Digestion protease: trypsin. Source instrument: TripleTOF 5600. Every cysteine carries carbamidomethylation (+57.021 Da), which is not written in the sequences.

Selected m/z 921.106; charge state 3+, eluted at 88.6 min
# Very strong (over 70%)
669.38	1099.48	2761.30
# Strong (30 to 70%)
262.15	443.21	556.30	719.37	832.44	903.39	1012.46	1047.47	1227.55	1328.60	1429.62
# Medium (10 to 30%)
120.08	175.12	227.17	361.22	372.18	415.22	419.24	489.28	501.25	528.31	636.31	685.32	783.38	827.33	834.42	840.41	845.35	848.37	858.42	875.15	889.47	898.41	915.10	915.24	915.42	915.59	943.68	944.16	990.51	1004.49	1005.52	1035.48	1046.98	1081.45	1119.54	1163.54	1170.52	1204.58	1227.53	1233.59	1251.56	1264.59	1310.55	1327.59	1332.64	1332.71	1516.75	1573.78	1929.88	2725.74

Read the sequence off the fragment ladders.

Precursor (3+) at m/z 921.106: neutral mass 2760.296 Da.

The y ladder begins at 19.018 (water plus a proton) and is read from the C-terminus:
y1 175.12: +156.10 = R
y2 262.15: +87.03 = S
y3 361.22: +99.07 = V
y4 489.28: +128.06 = Q
y5 636.31: +147.03 = M(+15.99)
y6 783.38: +147.07 = F
y7 898.41: +115.03 = D
y8 1012.46: +114.05 = N
y9 1099.48: +87.02 = S
y10 1170.52: +71.04 = A
y11 1227.55: +57.03 = G
y12 1328.60: +101.05 = T
y 1929.88: +601.28 = a stretch that the mass alone does not identify
Interval from the last y ion to the full peptide (MH+): 831.42 = a stretch that the mass alone does not identify

b series, read from the N-terminus, starting from a proton (1.007):
b 443.21: +442.20 = a stretch that the mass alone does not identify
b 556.30: +113.09 = L/I
b 669.38: +113.08 = L/I
b 832.44: +163.06 = Y
b 889.47: +57.03 = G
b 990.51: +101.04 = T
b 1119.54: +129.03 = E
b 1233.59: +114.05 = N

b 1233.59 plus y 1328.60 differs from the neutral mass plus two protons by 200.12 = possibly L/I + S, or T + V (order not shown)

What the steps support is [gap 442.20]LLYGTEN[gap 200.12]TGASNDFM[+15.9949]QVSR; they leave the rest open. Any L could be I.

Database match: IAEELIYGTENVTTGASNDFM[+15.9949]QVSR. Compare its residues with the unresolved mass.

- IAEE: calculated 442.206, observed 442.20
- VT: calculated 200.116, observed 200.12
Whole peptide: calculated 2760.291 Da, measured 2760.296.

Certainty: 0.99
Ions assigned: 175.12 [y(1)] | 262.15 [y(2)] | 361.22 [y(3)] | 489.28 [y(4)] | 636.31 [y(5)] | 783.38 [y(6)] | 898.41 [y(7)] | 1012.46 [y(8)] | 1099.48 [y(9)] | 1170.52 [y(10)] | 1227.55 [y(11)] | 1328.60 [y(12)] | 1429.62 [y(13)] | 1929.88 [y(18)] | 1046.98 [y(19)²⁺] | 443.21 [b(4)] | 556.30 [b(5)] | 669.38 [b(6)] | 832.44 [b(7)] | 889.47 [b(8)] | 990.51 [b(9)] | 1119.54 [b(10)] | 1233.59 [b(11)] | 1035.48 [y(9)-CH4SO] | 1163.54 [y(11)-CH4SO] | 1264.59 [y(12)-CH4SO] | 1516.75 [b(14)-H2O] | 1573.78 [b(15)-H2O] | 915.10 [p-H2O³⁺] | 915.42 [p-NH3³⁺] | 2761.30 [p] | 227.17 [LI internal] | 372.18 [EEL internal] | 120.08 [Imm-F]